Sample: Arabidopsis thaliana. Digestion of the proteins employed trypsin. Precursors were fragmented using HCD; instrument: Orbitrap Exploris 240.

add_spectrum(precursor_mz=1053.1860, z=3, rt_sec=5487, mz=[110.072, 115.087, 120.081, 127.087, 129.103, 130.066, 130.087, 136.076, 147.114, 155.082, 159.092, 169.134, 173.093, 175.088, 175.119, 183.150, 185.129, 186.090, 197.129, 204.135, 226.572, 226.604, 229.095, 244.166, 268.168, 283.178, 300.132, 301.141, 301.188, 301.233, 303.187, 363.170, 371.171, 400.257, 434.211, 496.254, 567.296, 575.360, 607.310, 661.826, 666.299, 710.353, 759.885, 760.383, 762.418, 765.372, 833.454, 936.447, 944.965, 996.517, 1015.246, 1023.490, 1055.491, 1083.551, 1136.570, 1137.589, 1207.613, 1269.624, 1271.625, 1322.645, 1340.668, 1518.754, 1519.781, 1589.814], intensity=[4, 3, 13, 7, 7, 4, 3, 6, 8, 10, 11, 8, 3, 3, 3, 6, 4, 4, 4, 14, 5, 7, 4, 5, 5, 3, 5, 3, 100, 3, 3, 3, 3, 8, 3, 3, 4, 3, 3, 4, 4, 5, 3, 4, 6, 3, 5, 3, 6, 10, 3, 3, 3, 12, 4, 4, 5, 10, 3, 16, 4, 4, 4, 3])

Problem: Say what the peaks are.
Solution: 147.114 (y1 +K), 204.135 (y2 +G), 301.188 (y3 +P), 400.257 (y4 +V), 762.418 (y7 +TNF), 833.454 (y8 +A), 996.517 (y9 +Y), 1083.551 (y10 +S), 1269.624 (y11 +W), 1340.668 (y12 +A), 155.082 (b2 +GP), 268.168 (b3 +I), 1023.490 (b9), 1136.570 (b10 +L), 1207.613 (b11 +A), 1322.645 (b12 +D), 661.826 (b12^2+), 710.353 (b13^2+ +P), 1518.754 (b14 +V), 759.885 (b14^2+), 1589.814 (b15 +A), 944.965 (b18^2+ +NNA), 129.103 (y1-18), 130.087 (y1-17), 283.178 (y3-18), 607.310 (b6-17), 936.447 (b18-17^2+), 127.087 (a2), 169.134 (int(PV-28)), 173.093 (int(AT)), 185.129 (int(LA)), 186.090 (int(AN)), 197.129 (int(PV)), 229.095 (int(NN)), 300.132 (int(ANN)), 363.170 (int(TNF)), 371.171 (int(ANNA)), 496.254 (int(PVANN)), 110.072 (imm H), 120.081 (imm F), 136.076 (imm Y), 159.092 (imm W), 760.383 (b14^2+ iso1)

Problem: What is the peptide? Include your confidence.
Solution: GPIENLFDHLADPVANNAWSYATNFVPGK (very strong)

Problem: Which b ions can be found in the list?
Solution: b2, b3, b9, b10, b11, b12, b13, b14, b15 and b18.

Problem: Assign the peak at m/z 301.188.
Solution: The ion observed at m/z 301.188 is y3. It represents the last 3 residues (PGK), charge 1+.

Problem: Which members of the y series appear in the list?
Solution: y1, y2, y3, y4, y7, y8, y9, y10, y11 and y12.